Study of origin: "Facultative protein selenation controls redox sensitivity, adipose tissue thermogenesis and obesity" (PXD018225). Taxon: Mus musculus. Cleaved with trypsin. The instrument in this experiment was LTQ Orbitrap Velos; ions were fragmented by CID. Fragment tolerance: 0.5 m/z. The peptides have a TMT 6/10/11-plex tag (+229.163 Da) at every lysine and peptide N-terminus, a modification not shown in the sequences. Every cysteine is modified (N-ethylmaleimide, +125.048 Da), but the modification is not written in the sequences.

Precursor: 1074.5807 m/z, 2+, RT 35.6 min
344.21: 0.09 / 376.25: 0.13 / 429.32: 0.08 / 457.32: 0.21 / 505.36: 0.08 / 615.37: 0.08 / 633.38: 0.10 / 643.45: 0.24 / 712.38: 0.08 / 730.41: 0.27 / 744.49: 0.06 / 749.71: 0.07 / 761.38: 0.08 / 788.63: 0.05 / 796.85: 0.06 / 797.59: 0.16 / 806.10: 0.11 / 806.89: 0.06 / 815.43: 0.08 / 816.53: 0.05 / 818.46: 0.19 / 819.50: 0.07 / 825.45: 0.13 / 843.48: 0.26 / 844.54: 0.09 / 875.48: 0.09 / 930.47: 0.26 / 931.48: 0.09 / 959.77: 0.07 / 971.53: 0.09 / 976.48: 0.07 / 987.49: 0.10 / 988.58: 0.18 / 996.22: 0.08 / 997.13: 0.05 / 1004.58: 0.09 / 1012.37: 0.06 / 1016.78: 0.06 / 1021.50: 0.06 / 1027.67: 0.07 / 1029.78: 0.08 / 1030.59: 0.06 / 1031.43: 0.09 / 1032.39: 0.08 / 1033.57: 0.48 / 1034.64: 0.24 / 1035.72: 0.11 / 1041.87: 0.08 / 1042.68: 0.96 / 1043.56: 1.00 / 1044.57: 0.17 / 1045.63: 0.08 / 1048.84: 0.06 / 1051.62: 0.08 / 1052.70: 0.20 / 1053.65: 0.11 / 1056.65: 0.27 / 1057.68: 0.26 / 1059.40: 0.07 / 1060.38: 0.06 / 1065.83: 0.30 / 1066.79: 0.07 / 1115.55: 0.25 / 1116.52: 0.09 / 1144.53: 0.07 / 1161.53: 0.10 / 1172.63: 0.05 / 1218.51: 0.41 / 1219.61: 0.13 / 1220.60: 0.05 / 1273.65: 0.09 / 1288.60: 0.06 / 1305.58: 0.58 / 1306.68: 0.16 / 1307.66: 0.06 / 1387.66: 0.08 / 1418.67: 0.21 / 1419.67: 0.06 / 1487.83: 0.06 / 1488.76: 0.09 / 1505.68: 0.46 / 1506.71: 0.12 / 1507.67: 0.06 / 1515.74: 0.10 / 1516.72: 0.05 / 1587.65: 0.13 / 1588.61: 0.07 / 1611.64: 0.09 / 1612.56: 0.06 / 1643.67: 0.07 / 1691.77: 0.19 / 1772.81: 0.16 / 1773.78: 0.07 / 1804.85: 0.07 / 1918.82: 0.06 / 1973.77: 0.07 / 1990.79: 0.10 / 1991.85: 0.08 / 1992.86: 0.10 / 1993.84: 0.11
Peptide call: NLWSLSGQGTNQQEK - 0.99
PTMs: only the fixed ones | Calculated monoisotopic mass: 2147.1377 Da | Precursor error: +4.3 ppm | Protein match: Protein mono-ADP-ribosyltransferase PARP9 (Parp9, Q8CAS9) | Residues: 626-640 | Protein's organism: Mus musculus | Neutral mass: 2147.147 Da | Order not fixed by the main ion series: none
Peak identities: {"344.21": "b1", "376.25": "y1", "429.32": "a2", "457.32": "b2", "505.36": "y2", "615.37": "a3", "633.38": "y3", "643.45": "b3", "712.38": "b4-H2O", "730.41": "b4", "761.38": "y4", "815.43": "a5", "825.45": "b5-H2O", "843.48": "b5", "844.54": "b5 isotope", "875.48": "y5", "930.47": "b6", "931.48": "b6 isotope", "976.48": "y6", "987.49": "b7", "1033.57": "y7", "1034.64": "y7 isotope", "1065.83": "p-H2O++", "1115.55": "b8", "1116.52": "b8 isotope", "1161.53": "y8", "1172.63": "b9", "1218.51": "y9", "1219.61": "y9 isotope", "1273.65": "b10", "1288.60": "y10-NH3", "1305.58": "y10", "1306.68": "y10 isotope", "1387.66": "b11", "1418.67": "y11", "1419.67": "y11 isotope", "1488.76": "y12-NH3", "1505.68": "y12", "1506.71": "y12 isotope", "1515.74": "b12", "1516.72": "b12 isotope", "1643.67": "b13", "1691.77": "y13", "1772.81": "b14", "1773.78": "b14 isotope", "1804.85": "y14"}